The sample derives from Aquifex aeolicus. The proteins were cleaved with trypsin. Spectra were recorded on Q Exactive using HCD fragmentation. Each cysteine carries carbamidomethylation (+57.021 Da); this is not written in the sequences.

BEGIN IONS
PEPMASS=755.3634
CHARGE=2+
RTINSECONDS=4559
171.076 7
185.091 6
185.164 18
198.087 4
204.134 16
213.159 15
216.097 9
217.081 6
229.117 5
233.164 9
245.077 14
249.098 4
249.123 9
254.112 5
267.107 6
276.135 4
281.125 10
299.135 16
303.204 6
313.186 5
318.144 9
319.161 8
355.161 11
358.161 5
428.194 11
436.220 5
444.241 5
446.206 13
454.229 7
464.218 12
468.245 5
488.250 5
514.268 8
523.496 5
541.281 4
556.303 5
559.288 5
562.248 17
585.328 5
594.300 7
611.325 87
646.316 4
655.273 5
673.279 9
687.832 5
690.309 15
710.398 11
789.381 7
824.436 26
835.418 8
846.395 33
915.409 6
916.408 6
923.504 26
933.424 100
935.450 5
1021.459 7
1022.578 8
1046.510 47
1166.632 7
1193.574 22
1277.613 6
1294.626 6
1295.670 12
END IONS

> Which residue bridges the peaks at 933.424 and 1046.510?
The spacing comes out at 113.086. That corresponds to leucine or isoleucine (L/I), residue mass 113.084.

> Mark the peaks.
204.134: y2 +GK, 319.161: y3 +D, 562.248: y5 +NE, 690.309: y6 +Q, 789.381: y7 +V, 846.395: y8 +G, 933.424: y9 +S, 1046.510: y10 +I, 1193.574: y11 +F, 1294.626: y12 +T, 216.097: b3 +GAS, 464.218: b5 +TF, 673.279: y6-NH3, 915.409: y9-H2O, 916.408: y9-NH3, 1277.613: y12-NH3, 198.087: b3-H2O, 299.135: b4-H2O, 446.206: b5-H2O, 559.288: b6-H2O, 646.316: b7-H2O, 436.220: a5, 217.081: internal ED-CO, 245.077: internal ED, 249.123: internal TF

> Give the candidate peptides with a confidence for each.
GASTFISGVQNEDGK 99%

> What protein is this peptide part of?
Uncharacterized protein aq_1259 (aq_1259, O67300), residues 274 to 288.

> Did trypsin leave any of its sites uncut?
None present.

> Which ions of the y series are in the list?
y2, y3, y5, y6, y7, y8, y9, y10, y11 and y12.

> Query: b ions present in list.
b3 and b5.